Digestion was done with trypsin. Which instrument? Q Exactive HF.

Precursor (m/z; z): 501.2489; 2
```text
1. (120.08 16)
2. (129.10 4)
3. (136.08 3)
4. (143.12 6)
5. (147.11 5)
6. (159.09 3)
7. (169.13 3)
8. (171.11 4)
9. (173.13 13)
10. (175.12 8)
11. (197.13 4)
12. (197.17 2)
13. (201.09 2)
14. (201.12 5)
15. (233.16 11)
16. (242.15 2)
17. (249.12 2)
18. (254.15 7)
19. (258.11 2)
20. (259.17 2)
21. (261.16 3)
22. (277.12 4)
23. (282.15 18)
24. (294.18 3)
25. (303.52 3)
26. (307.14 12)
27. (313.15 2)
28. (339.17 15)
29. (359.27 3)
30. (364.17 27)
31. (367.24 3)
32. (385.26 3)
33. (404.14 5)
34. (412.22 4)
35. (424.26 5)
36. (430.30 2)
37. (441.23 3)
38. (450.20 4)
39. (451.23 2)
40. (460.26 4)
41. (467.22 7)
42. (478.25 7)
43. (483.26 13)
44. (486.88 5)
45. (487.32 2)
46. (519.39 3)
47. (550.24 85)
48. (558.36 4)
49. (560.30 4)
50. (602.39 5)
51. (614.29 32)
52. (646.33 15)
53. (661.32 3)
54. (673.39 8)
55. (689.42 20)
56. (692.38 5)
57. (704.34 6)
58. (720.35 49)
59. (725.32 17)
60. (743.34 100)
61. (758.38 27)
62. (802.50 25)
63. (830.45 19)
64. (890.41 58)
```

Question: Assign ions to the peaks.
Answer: y1-H2O 129.10 | y1 147.11 | immonium W 159.09 | a3 254.15 | b3 282.15 | y2 307.14 | b4 339.17 | y3 364.17 | int(WGC[Carbamidomethyl]) 404.14 | y4 550.24 | y6 720.35

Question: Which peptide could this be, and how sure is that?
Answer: [Gln->pyro-Glu]-QAVGIWGC[Carbamidomethyl]K
Posterior probability: 0.99
Another precursor seems to contribute: LFEFYER (2+, m/z 502.25): y1 175.12 | b2 261.16 | y3 467.22 | y4 614.29 | y5 743.34 | y6 890.41